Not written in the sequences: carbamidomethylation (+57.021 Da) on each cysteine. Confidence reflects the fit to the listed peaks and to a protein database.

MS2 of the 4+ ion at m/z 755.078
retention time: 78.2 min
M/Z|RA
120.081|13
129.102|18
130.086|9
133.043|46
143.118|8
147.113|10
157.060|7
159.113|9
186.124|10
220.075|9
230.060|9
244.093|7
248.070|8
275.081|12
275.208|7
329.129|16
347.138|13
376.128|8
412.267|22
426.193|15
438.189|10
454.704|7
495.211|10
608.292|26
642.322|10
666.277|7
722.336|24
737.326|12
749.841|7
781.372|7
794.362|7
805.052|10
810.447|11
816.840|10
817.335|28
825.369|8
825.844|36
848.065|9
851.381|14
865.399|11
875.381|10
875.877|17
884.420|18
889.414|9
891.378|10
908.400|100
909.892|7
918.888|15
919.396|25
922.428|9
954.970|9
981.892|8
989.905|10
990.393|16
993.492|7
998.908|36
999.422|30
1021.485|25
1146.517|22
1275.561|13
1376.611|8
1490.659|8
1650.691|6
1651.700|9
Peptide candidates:
1. (+43.01)-AWHGLNEGICSVCNTEFDNENDHKK, probability 85%
Mods: carbamylation on the N-terminus
Matched intensity: 80%
Bonds covered: 18 of 24
Species: Trichoplusia ni
Order not fixed by the main ion series: A1-H3, F17-D18, N19-D22
Assignments: [(120.081, "Imm-F"), (129.102, "y1-H2O"), (130.086, "y1-NH3"), (133.043, "Imm-C(cam)"), (147.113, "y1"), (220.075, "internal CS-CO"), (230.060, "internal CS-H2O"), (244.093, "internal NE"), (248.070, "internal CS"), (275.081, "internal CN"), (275.208, "y2"), (329.129, "internal CSV-H2O"), (347.138, "internal CSV"), (376.128, "internal CNT"), (412.267, "y3"), (426.193, "b7^2"), (438.189, "b3"), (454.704, "b8^2"), (495.211, "b4"), (608.292, "b5"), (666.277, "y16^3"), (722.336, "b6"), (816.840, "y13-H2O^2"), (817.335, "y13-NH3^2"), (825.844, "y13^2"), (851.381, "b7"), (875.381, "y14^2"), (875.877, "y14^2 isotope"), (884.420, "y7"), (891.378, "b8-NH3"), (908.400, "b8"), (909.892, "y15-H2O^2"), (918.888, "y15^2"), (919.396, "y15^2 isotope"), (989.905, "y16-H2O^2"), (990.393, "y16-NH3^2"), (993.492, "a9"), (998.908, "y16^2"), (1021.485, "b9"), (1146.517, "y9"), (1275.561, "y10"), (1376.611, "y11"), (1490.659, "y12"), (1650.691, "y13"), (1651.700, "y13 isotope")]

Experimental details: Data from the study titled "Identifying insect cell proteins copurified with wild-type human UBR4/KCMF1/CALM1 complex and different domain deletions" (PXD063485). Sample: Trichoplusia ni. Sample conditions: strain: High Five cells; material: purified recombinant human UBR4/KCMF1/CALM1 complex with copurified insect proteins; extract: HisTrap affinity and size-exclusion purification. The digestion used trypsin. Measured on Orbitrap Exploris 480 (HCD).